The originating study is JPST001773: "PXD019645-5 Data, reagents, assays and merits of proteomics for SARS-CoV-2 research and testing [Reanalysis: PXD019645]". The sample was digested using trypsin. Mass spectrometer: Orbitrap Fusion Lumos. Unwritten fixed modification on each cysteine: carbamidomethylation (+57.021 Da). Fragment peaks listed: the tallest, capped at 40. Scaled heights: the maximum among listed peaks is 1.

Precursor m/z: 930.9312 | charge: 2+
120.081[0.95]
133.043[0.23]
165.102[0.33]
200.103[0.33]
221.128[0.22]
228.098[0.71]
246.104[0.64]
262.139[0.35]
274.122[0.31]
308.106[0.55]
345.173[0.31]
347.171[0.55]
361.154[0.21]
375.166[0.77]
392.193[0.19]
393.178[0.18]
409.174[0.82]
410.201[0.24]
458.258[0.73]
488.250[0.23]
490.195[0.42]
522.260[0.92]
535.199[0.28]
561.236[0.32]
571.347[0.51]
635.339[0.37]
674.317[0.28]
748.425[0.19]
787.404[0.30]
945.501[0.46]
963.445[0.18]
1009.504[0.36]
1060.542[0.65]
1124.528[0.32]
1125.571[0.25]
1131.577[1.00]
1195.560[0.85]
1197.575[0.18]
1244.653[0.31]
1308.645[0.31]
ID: SGTFCLADTCLLLM[Oxidation]DK (prob. 0.99)
Modifications: oxidation on M14 | Molecular formula: C78H129N19O27S3 | Theoretical neutral mass: 1859.8467 Da | Error: +0.6 ppm | Matched intensity: 68% | Bonds covered: 11 of 15 | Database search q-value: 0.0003
Annotated peaks:
mz,ion
120.081,immonium F
522.260,y(4)
1195.560,y(10)
409.174,y(3)
375.166,b(4)-H2O
458.258,y(4)-CH4SO
228.098,b(3)-H2O
246.104,b(3)
308.106,int(FC)
571.347,y(5)-CH4SO
945.501,y(8)-CH4SO
490.195,int(DTCL)
635.339,y(5)
1009.504,y(8)
262.139,y(2)
1124.528,y(9)
274.122,int(CL)
1308.645,y(11)
1244.653,y(11)-CH4SO
535.199,b(5)-H2O
133.043,immonium C(cam)
488.250,int(TCLL)
748.425,y(6)
393.178,b(4)